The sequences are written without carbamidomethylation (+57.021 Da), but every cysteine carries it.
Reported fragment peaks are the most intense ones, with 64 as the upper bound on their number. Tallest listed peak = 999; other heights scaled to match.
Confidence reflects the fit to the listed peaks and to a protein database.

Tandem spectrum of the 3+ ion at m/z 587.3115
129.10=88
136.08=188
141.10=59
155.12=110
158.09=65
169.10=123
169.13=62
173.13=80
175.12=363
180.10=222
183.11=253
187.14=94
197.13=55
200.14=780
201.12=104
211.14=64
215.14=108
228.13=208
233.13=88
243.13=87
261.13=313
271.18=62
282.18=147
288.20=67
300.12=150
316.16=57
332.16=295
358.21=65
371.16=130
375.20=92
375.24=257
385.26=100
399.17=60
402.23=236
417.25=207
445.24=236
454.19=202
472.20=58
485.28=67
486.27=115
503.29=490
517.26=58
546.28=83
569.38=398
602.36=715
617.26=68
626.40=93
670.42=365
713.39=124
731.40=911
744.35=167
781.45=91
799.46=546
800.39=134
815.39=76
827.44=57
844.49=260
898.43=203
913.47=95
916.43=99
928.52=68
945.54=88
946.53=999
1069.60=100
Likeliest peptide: YPAIPSDATLEVQSLR
Confidence in the match: secure, 99%
Error: -1.4 ppm
Explained intensity: 65%
Bond coverage: 12 of 15
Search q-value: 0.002
Protein match: Aggrecan core protein (ACAN, P16112)
Location: 109-124
Organism: Homo sapiens
Residues the ladder does not order: Y1-P2, P5-D7
Fragment matches: 175.12 (y1) | 288.20 (y2) | 375.24 (y3) | 503.29 (y4) | 602.36 (y5) | 731.40 (y6) | 844.49 (y7) | 945.54 (y8) | 261.13 (b2) | 332.16 (b3) | 445.24 (b4) | 744.35 (b7) | 815.39 (b8) | 916.43 (b9) | 158.09 (y1-NH3) | 271.18 (y2-NH3) | 358.21 (y3-NH3) | 485.28 (y4-H2O) | 486.27 (y4-NH3) | 713.39 (y6-H2O) | 898.43 (b9-H2O) | 233.13 (a2) | 417.25 (a4) | 141.10 (PA-CO internal) | 169.10 (PA internal) | 173.13 (SL-CO internal) | 183.11 (SL-H2O internal) | 187.14 (TL-CO internal) | 197.13 (TL-H2O internal) | 200.14 (VQ-CO internal) | 201.12 (SL internal) | 211.14 (IP internal) | 215.14 (TL internal) | 228.13 (VQ internal) | 243.13 (LE internal) | 282.18 (PAI internal) | 300.12 (PSD internal) | 371.16 (PSDA internal) | 472.20 (PSDAT internal) | 136.08 (imm Y)

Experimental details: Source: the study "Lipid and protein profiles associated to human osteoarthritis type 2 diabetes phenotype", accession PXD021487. Organism: Homo sapiens. Recorded for this sample: material: cartilage tissue; clinical group: osteoarthritis; extract: tryptic peptide digest. Enzymatic digestion was performed using trypsin. These are HCD spectra acquired on Q Exactive.